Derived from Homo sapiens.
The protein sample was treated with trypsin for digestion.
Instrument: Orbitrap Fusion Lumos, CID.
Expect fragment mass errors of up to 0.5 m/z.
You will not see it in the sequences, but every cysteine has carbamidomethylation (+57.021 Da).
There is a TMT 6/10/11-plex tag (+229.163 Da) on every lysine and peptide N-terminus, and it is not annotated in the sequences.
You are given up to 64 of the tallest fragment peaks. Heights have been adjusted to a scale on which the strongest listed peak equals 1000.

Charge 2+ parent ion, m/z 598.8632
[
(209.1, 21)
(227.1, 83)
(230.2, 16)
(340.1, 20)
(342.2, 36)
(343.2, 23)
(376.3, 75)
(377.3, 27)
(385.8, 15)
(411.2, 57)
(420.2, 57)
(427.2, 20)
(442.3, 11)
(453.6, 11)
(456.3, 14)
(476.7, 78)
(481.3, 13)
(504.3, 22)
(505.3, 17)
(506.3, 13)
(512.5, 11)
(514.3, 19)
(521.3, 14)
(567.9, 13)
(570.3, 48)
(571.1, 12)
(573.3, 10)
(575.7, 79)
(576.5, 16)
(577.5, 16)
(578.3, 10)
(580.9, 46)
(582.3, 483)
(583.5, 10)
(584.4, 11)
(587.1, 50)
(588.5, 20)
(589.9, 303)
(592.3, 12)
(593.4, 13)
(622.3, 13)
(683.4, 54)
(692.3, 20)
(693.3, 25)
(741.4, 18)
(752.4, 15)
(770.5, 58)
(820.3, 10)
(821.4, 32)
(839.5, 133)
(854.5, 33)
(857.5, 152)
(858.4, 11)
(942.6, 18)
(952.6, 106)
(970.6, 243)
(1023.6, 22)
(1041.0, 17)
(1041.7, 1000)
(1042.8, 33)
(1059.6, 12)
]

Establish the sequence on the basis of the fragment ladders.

The neutral mass of the precursor (m/z 598.8632, 2+) is 1195.712 Da.

y fragments, read from the C-terminus, starting with one water and one proton (19.018):
y2 227.1: +208.1 = maybe A + H; order not shown
y4 427.2: +200.1 = maybe A + E, or L/I + S, or T + V; order not shown
y? 854.5: +427.3 = a gap that this step does not resolve
Taking the last y ion from MH+ leaves 342.2 = L/I with the terminal +229.16

Reading the b ions from the N-terminus, with a proton (1.007) as the start:
b1 343.2: +342.2 = L/I with the terminal +229.16
b3 570.3: +227.1 = maybe A + R, or L/I + N, or Q + V; order not shown
b4 683.4: +113.1 = L/I
b5 770.5: +87.1 = S
b6 857.5: +87.0 = S
b7 970.6: +113.1 = L/I
b8 1041.7: +71.1 = A
Difference between MH+ less water and the last b ion: 137.0 = H

So far the sequence reads L[227.1]LSSLAH, with masses in place of the unread parts. I and L are not distinguished.

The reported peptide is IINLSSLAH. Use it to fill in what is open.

The gap of 227.1 is IN, calculated 227.127.
Its calculated mass is 1195.713 Da, and the precursor gives 1195.712.

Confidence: 99%
Peak identities: 1041.7 is b8 | 589.9 is parent-H2O++ | 970.6 is b7 | 857.5 is b6 | 839.5 is b6-H2O | 952.6 is b7-H2O | 227.1 is y2 | 770.5 is b5 | 683.4 is b4 | 570.3 is b3 | 854.5 is y8 | 1042.8 is b8 M+1 | 343.2 is b1 | 1023.6 is b8-H2O | 209.1 is y2-H2O | 427.2 is y4 | 858.4 is b6 M+1